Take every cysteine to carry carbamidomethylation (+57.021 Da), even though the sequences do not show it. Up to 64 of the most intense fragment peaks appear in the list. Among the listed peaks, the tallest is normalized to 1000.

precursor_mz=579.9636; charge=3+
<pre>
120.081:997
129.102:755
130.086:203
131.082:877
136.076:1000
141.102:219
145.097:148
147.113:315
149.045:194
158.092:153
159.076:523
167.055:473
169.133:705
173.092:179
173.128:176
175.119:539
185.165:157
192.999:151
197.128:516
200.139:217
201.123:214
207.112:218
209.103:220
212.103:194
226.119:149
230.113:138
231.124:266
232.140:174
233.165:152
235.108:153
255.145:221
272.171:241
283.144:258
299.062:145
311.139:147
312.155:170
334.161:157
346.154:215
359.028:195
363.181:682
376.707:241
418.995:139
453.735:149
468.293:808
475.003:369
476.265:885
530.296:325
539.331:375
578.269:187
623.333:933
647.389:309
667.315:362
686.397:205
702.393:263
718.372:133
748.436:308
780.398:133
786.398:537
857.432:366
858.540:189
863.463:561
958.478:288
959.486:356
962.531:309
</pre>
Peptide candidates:
1. SADGKHAITAYFIMGR (0.99)
Modified residues: none
Formula: C77H120N22O22S
Calculated monoisotopic mass: 1736.8668 Da
Precursor mass error: +1.2 ppm
Matched intensity: 49%
Bonds covered: 11 of 15
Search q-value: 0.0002
Stretches of unproven order: S1-A2, D3-K5, H6-A7
Fragment matches: F immonium 120.081, a2 131.082, Y immonium 136.076, internal TA-CO 145.097, y1-NH3 158.092, b2 159.076, internal TA 173.092, y1 175.119, internal AY-CO 207.112, internal HA 209.103, b5++ 230.113, y2 232.140, internal AY 235.108, internal YF-CO 283.144, internal YF 311.139, b7++ 334.161, y3-NH3 346.154, y3 363.181, y4 476.265, b6-H2O 578.269, y5 623.333, b7 667.315, b8 780.398, y6 786.398, y7 857.432, y8 958.478

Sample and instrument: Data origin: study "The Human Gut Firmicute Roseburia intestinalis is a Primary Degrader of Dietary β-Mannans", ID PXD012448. Biological source: Roseburia intestinalis L1-82. Sample conditions: strain: L1-82; genome: PRJNA30005; medium: YCFA with 0.5% acetylated galactoglucomannan; time: mid-exponential phase. Enzyme: trypsin. Acquisition details: instrument Q Exactive, fragmentation HCD.